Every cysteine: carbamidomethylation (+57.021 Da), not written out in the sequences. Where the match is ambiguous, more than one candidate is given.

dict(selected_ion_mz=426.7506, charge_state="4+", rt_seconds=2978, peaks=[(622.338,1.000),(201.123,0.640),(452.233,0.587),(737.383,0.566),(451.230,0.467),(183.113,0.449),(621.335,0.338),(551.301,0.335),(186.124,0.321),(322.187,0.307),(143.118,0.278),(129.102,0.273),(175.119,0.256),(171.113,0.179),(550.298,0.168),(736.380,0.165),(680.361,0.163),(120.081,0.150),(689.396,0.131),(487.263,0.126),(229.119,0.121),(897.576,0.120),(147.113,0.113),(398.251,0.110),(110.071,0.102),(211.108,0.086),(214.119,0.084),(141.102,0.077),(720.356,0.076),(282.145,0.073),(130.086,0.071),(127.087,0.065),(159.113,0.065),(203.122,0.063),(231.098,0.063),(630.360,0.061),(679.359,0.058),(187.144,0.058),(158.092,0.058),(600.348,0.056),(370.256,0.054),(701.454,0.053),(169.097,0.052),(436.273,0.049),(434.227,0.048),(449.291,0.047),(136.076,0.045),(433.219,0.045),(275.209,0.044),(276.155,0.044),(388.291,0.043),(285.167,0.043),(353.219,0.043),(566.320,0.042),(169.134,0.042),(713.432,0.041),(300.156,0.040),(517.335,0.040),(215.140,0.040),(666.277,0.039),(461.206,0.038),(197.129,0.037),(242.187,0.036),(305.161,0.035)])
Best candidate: NVITQNHPVALELKK
Match confidence: 0.90
Mods: none; Formula: C76H130N22O22; Monoisotopic mass: 1702.9730 Da; Error: +0.2 ppm; Explained intensity: 16%; Protein's organism: Dehalobacter restrictus
Ions assigned: a(2)+ at 186.124, y(1)-H2O+ at 129.102, y(12)++ at 689.396, y(8)+ at 897.576, y(1)+ at 147.113, imm. H at 110.071, b(2)+ at 214.119, y(1)-NH3+ at 130.086, y(11)-NH3++ at 630.360, y(6)+ at 701.454, y(8)++ at 449.291, y(2)+ at 275.209, y(3)+ at 388.291, y(4)+ at 517.335

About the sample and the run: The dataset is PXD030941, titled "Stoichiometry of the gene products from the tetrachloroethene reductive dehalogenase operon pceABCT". The sample comes from Dehalobacter restrictus. The digest was prepared with trypsin. Acquired on Orbitrap Exploris 480 with HCD.